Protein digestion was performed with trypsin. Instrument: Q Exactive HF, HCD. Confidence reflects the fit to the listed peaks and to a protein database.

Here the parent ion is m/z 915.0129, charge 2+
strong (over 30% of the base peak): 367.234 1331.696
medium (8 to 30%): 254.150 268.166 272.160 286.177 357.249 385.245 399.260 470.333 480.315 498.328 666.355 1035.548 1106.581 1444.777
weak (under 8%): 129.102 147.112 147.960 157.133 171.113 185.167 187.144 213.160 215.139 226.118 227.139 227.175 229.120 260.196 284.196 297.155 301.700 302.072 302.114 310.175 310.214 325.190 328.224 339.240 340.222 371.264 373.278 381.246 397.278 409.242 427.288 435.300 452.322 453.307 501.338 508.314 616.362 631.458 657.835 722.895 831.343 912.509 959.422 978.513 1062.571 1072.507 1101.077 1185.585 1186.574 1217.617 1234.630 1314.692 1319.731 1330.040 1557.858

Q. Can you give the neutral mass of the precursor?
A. 1828.011 Da, which is the difference m/z − 1.00728 multiplied by 2.

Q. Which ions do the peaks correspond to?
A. y(1) 147.112 | y(2) 260.196 | y(3) 373.278 | y(4) 501.338 | y(5) 616.362 | y(8) 978.513 | y(9) 1035.548 | y(10) 1106.581 | y(11) 1234.630 | y(12) 1331.696 | y(12)++ 666.355 | y(13) 1444.777 | y(13)++ 722.895 | y(14) 1557.858 | b(2) 171.113 | b(3) 272.160 | b(4) 385.245 | b(5) 498.328 | y(1)-H2O 129.102 | y(11)-NH3 1217.617 | y(12)-NH3++ 657.835 | b(3)-H2O 254.150 | b(4)-H2O 367.234 | b(5)-H2O 480.315 | a(4) 357.249 | a(5) 470.333 | int(TI-CO) 187.144 | int(TI) 215.139 | int(PQ) 226.118 | int(IL) 227.175 | int(ATI-H2O) 268.166 | int(ATI) 286.177 | int(PQA) 297.155 | int(TIL-H2O) 310.214 | int(TIL) 328.224 | int(ATIL) 399.260

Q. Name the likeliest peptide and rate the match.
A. VATILPQAGFSQDQLLK
Match confidence: very strong, 99%
Could also be: -